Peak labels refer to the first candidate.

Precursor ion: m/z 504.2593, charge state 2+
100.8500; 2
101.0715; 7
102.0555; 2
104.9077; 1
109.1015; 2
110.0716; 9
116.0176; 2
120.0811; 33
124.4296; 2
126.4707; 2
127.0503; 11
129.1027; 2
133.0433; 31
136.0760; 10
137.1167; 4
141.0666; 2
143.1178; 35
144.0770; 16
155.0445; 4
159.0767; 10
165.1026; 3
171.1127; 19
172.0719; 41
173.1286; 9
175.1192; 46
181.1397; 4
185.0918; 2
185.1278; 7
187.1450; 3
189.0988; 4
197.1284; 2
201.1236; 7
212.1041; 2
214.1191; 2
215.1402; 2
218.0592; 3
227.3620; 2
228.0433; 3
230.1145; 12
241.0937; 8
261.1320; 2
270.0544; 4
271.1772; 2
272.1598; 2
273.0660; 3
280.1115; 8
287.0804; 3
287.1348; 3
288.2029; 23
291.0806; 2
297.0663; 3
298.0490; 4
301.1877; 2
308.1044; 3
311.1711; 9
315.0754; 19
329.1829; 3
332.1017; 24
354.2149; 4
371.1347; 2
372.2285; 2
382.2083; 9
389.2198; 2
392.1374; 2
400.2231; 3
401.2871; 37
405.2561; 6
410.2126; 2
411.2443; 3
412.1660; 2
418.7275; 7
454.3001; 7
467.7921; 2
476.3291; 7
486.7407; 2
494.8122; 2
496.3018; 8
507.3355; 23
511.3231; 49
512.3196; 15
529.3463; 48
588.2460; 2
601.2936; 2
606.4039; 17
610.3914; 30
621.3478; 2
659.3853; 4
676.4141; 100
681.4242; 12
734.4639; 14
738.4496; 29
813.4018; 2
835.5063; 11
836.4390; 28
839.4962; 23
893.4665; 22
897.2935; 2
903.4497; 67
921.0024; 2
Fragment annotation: 101.0715 imm. Q, 120.0811 imm. F, 133.0433 imm. C(cam), 144.0770 a2, 155.0445 b2-NH3, 172.0719 b2, 175.1192 y1, 218.0592 int GC[Carbamidomethyl], 271.1772 y2-NH3, 280.1115 int C[Carbamidomethyl]F-CO, 288.2029 y2, 308.1044 int C[Carbamidomethyl]F, 315.0754 b3-NH3, 332.1017 b3, 389.2198 int FQL, 401.2871 y3, 410.2126 y6-NH3(2+), 418.7275 y6(2+), 512.3196 y4-NH3, 529.3463 y4, 659.3853 y5-NH3, 676.4141 y5, 836.4390 y6, 893.4665 y7
Proposed sequence: NGC[Carbamidomethyl]FQLIR [near certain]
Molecular formula: C43H70N14O12S
Precursor error: +2.2 ppm
Bonds covered: 7 of 7
Source protein: F-box/WD repeat-containing protein 9 (FBXW9, Q5XUX1)
Location: 375-382
Stretches of unproven order: none

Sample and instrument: Species of origin: Homo sapiens. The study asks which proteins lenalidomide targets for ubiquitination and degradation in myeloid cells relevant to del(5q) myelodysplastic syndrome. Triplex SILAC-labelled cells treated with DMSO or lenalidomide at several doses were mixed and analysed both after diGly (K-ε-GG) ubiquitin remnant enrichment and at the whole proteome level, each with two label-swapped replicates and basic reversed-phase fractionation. Recorded for this sample: extract: whole proteome; method: triplex SILAC (light/medium/heavy), basic reversed-phase fractionation, Q Exactive; silac mix: light DMSO, medium lenalidomide 1 uM, heavy lenalidomide 10 uM; fraction: 06. Enzyme used for proteolysis: trypsin. Fragmentation | HCD.